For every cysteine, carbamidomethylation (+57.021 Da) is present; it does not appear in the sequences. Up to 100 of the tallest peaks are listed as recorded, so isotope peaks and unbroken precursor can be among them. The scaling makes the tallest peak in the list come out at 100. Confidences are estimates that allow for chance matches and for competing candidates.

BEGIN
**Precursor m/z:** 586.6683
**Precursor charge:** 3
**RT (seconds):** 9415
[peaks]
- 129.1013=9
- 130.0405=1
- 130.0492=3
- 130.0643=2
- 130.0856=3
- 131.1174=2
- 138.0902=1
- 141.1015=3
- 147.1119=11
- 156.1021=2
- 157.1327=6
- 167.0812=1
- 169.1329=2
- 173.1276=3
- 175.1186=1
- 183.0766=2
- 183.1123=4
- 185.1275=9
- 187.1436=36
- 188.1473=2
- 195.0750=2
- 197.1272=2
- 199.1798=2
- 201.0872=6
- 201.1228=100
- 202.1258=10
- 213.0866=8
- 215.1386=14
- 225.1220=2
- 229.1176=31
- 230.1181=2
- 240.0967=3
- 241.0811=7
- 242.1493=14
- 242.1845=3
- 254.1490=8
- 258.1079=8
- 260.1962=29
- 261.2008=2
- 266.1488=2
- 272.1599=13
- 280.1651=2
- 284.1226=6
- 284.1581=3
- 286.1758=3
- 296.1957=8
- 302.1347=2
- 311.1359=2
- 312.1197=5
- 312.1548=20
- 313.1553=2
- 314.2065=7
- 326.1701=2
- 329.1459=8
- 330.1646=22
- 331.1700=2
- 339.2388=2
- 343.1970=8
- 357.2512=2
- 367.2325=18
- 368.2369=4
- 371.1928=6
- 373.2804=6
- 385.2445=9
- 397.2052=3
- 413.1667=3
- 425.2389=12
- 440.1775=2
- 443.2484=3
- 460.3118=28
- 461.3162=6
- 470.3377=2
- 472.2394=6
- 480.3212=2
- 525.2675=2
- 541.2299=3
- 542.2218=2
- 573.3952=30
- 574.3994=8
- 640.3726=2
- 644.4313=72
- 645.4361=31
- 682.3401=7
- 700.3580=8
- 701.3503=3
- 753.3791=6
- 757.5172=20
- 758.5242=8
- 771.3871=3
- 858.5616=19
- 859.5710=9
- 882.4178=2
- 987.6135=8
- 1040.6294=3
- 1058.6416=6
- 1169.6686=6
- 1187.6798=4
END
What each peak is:
129.1013  y1-H2O
130.0856  y1-NH3
147.1119  y1
157.1327  internal IA-CO
183.0766  internal EA-H2O
185.1275  internal IA
187.1436  y3 2+
197.1272  internal LT-H2O
201.0872  internal EA
201.1228  a2
202.1258  a2 isotope
215.1386  internal LT
229.1176  b2
230.1181  b2 isotope
240.0967  internal QE-H2O
242.1493  internal LQ
242.1845  y2-H2O
254.1490  internal ALS-H2O
258.1079  internal QE
260.1962  y2
261.2008  y2 isotope
272.1599  internal ALS
284.1226  internal AET-H2O
286.1758  internal TIA
302.1347  internal AET
311.1359  internal QEA-H2O
312.1548  b3-H2O
313.1553  b3-H2O isotope
314.2065  y6-NH3 2+
329.1459  internal QEA
330.1646  b3
331.1700  b3 isotope
343.1970  internal TLQ
371.1928  internal LQE
373.2804  y3
385.2445  internal IALS
425.2389  b4-H2O
443.2484  b4
460.3118  y4
461.3162  y4 isotope
472.2394  internal TLQE
573.3952  y5
574.3994  y5 isotope
644.4313  y6
645.4361  y6 isotope
682.3401  b6-H2O
753.3791  b7-H2O
757.5172  y7
758.5242  y7 isotope
771.3871  b7
858.5616  y8
859.5710  y8 isotope
882.4178  b8-H2O
987.6135  y9
1040.6294  y10-H2O
1058.6416  y10
1169.6686  y11-H2O
1187.6798  y11
Possible sequences:
#1 DLTLQEAETIALSILK | secure
Mods: none; Formula: C78H136N18O27; Monoisotopic mass: 1756.9822 Da; Mass error: +0.5 ppm; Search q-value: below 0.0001; Precursor neutral mass: 1756.983 Da

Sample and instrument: The sample was obtained from Glycine max. Conditions of this sample: material: leaf; setting: growth chamber, vermiculite; time: 28 days after planting. Enzyme: trypsin. The spectra were recorded on Q Exactive HF.